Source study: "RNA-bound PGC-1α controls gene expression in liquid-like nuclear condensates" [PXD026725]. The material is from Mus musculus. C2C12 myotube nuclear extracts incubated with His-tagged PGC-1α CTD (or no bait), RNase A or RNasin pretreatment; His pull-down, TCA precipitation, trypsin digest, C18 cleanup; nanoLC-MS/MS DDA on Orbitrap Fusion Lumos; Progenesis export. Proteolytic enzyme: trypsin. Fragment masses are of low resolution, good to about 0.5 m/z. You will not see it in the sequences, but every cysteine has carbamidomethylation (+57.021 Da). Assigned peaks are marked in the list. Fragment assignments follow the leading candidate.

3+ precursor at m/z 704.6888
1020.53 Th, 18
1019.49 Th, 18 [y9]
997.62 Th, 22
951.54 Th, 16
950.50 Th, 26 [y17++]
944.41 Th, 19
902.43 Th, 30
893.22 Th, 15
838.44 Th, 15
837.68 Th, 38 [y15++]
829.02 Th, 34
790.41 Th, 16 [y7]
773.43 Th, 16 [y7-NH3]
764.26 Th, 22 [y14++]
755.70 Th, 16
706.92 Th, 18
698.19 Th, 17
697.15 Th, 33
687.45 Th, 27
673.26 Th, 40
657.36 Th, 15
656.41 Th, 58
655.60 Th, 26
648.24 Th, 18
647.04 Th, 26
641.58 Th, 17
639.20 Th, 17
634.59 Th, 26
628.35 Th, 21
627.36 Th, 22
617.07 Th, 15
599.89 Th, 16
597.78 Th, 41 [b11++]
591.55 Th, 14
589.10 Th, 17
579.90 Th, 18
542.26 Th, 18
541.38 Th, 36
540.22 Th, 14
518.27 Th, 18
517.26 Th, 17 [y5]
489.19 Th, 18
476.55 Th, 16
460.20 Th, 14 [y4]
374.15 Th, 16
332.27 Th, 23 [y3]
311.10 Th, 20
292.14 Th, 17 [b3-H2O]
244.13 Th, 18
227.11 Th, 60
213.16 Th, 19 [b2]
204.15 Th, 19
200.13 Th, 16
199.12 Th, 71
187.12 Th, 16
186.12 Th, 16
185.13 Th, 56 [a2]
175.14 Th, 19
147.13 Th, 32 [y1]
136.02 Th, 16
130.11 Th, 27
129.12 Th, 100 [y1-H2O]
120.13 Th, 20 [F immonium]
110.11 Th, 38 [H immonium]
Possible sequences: {"VIPEFDTPGHTQSWGKGQK": "confident"}
PTMs: none
Calculated monoisotopic mass: 2111.0436 Da
Precursor error: +0.5 ppm
From protein: Beta-hexosaminidase subunit beta (Hexb, P20060)
Location: 264-282
Organism: Mus musculus
Order not fixed by the main ion series: V1-I2, P3-E4, D6-H10, S13-W14, G17-Q18